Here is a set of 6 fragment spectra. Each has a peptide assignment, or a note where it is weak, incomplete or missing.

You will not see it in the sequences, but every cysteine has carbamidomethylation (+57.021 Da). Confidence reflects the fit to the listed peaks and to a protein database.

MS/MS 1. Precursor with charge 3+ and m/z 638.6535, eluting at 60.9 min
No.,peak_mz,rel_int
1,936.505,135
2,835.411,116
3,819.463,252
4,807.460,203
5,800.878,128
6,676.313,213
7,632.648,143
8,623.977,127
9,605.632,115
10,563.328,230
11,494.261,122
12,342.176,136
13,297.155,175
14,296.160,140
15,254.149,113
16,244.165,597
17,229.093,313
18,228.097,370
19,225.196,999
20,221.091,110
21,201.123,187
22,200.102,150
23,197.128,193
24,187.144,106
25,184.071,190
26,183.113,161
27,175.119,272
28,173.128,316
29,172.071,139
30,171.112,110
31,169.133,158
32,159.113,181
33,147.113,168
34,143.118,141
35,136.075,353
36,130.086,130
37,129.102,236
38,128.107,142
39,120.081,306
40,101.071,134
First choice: VTLTCVAPLSGVDFQLR with a calcium ion in place of two protons (+37.947 Da) (unlocalised)
Confidence: weak
Explained peaks:
  173.128 a2
  120.081 imm. F
  175.119 y1
  563.328 y4
  201.123 b2
  183.113 b2-H2O
  632.648 precursor-H2O+++
  101.071 imm. Q
  800.878 y14++
  605.632 y16+++

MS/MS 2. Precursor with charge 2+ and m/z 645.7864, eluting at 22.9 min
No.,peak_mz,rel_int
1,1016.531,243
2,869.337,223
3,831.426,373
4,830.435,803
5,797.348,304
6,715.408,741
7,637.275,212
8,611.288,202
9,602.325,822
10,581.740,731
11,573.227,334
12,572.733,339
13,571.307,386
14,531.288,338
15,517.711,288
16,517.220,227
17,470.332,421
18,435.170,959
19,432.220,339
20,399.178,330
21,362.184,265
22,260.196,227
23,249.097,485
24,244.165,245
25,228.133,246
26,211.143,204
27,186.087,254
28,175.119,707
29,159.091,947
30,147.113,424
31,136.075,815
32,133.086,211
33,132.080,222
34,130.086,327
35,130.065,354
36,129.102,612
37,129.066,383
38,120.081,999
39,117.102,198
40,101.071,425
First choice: VQPYLDDFQK with a calcium ion in place of two protons (+37.947 Da) (unlocalised)
Confidence: weak
Explained peaks:
  120.081 imm. F
  136.075 imm. Y
  129.102 y1-H2O
  101.071 imm. Q
  147.113 y1
  130.086 y1-NH3
  228.133 b2
  869.337 b7
  637.275 precursor-NH3++

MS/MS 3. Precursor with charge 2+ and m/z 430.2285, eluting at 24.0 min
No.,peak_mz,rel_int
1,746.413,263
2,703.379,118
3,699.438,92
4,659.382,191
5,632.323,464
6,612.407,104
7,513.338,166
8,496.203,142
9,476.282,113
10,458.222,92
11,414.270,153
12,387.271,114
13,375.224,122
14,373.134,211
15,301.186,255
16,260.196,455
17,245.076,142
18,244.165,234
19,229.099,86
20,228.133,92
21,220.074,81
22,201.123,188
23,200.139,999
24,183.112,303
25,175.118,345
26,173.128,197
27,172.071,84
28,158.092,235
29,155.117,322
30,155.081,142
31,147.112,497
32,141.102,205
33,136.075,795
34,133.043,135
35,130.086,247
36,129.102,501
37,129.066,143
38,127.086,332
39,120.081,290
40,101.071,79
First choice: NIGAEDLK
Confidence: strong
Chemical formula: C36H62N10O14
Calculated mass: 858.4447 Da
Matched intensity: 37%
Specificity: one end was not made by the enzyme
Residues the ladder does not order: N1-I2, G3-E5
Explained peaks:
  200.139 a2
  129.102 y1-H2O
  147.112 y1
  632.323 y6
  260.196 y2
  130.086 y1-NH3
  373.134 int(GAED)
  375.224 y3
  228.133 b2

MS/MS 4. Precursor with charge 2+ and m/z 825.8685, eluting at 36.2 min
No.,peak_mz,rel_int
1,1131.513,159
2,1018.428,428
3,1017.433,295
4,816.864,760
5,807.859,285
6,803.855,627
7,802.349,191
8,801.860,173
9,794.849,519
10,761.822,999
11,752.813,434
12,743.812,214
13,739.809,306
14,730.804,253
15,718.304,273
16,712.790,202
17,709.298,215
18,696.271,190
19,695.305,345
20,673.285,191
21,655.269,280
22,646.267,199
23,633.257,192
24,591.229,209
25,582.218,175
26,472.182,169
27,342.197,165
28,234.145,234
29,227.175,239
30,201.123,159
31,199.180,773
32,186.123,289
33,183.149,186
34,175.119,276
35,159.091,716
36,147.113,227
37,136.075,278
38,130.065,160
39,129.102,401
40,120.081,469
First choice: unassigned

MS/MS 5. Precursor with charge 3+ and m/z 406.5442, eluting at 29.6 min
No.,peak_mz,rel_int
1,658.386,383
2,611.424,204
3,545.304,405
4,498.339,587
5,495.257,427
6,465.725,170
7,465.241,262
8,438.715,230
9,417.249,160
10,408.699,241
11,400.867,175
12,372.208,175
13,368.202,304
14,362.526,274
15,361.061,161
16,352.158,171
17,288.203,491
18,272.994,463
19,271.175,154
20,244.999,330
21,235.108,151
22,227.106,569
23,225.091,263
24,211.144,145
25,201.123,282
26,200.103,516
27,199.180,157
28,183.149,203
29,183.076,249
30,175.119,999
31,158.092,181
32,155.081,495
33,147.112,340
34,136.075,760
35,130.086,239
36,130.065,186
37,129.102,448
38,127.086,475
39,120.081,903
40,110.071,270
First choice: DLLLPQPDLR with a calcium ion in place of two protons (+37.947 Da); the site is not settled
Confidence: weak
Explained peaks:
  175.119 y1
  288.203 y2
  495.257 y8++
  368.202 y9+++
  201.123 a2
  438.715 y7++
  158.092 y1-NH3
  400.867 precursor-NH3+++
  271.175 y2-NH3

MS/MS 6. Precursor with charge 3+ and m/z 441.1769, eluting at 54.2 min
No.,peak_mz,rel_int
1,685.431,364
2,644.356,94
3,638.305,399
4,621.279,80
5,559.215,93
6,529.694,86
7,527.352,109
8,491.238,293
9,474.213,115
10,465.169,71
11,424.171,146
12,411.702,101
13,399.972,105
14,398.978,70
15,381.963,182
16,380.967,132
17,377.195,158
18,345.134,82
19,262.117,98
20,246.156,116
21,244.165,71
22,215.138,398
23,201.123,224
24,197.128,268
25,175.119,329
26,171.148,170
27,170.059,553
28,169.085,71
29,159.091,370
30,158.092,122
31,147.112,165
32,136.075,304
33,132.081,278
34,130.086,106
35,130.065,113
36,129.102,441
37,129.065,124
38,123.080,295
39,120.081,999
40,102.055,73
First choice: unknown

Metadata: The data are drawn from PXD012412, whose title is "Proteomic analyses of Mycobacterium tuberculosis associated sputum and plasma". Species listed for the study: Mycobacterium tuberculosis and Homo sapiens. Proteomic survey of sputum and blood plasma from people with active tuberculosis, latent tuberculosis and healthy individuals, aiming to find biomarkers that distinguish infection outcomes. Cleaved with trypsin. The instrument in this experiment was Q Exactive; ions were fragmented by HCD.